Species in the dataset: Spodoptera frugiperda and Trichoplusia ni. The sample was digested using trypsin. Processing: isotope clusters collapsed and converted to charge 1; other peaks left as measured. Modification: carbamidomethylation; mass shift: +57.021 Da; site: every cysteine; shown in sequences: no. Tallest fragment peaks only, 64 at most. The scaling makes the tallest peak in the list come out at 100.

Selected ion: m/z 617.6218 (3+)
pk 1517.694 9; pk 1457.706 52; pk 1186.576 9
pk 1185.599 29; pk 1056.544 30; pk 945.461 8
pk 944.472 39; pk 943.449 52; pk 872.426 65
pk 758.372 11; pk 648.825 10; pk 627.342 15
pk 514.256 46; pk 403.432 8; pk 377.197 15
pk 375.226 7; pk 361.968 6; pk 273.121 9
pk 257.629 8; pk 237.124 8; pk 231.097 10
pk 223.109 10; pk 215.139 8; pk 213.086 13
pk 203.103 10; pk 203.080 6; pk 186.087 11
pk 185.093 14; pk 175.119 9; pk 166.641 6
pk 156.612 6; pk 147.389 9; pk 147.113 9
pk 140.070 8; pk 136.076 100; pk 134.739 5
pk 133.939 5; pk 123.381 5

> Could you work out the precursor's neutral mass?
1849.844 Da, obtained as 3 × (m/z − 1.00728).

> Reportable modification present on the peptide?
The answer is no.

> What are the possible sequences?
ETYSGQELANMLHAMR - 0.99

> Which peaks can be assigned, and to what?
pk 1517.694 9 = unassigned; pk 1457.706 52 = y13; pk 1186.576 9 = unassigned
pk 1185.599 29 = y10; pk 1056.544 30 = y9; pk 945.461 8 = unassigned
pk 944.472 39 = unassigned; pk 943.449 52 = y8; pk 872.426 65 = y7
pk 758.372 11 = y6; pk 648.825 10 = y11-NH3²⁺; pk 627.342 15 = y5
pk 514.256 46 = y4; pk 403.432 8 = unassigned; pk 377.197 15 = y3
pk 375.226 7 = unassigned; pk 361.968 6 = unassigned; pk 273.121 9 = SGQ internal
pk 257.629 8 = y4²⁺; pk 237.124 8 = unassigned; pk 231.097 10 = b2
pk 223.109 10 = unassigned; pk 215.139 8 = unassigned; pk 213.086 13 = b2-H2O
pk 203.103 10 = a2; pk 203.080 6 = unassigned; pk 186.087 11 = GQ internal
pk 185.093 14 = unassigned; pk 175.119 9 = y1; pk 166.641 6 = unassigned
pk 156.612 6 = unassigned; pk 147.389 9 = unassigned; pk 147.113 9 = unassigned
pk 140.070 8 = unassigned; pk 136.076 100 = immonium Y; pk 134.739 5 = unassigned
pk 133.939 5 = unassigned; pk 123.381 5 = unassigned

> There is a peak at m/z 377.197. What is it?
The ion y3 accounts for m/z 377.197: the last 3 residues (AMR), charge 1+.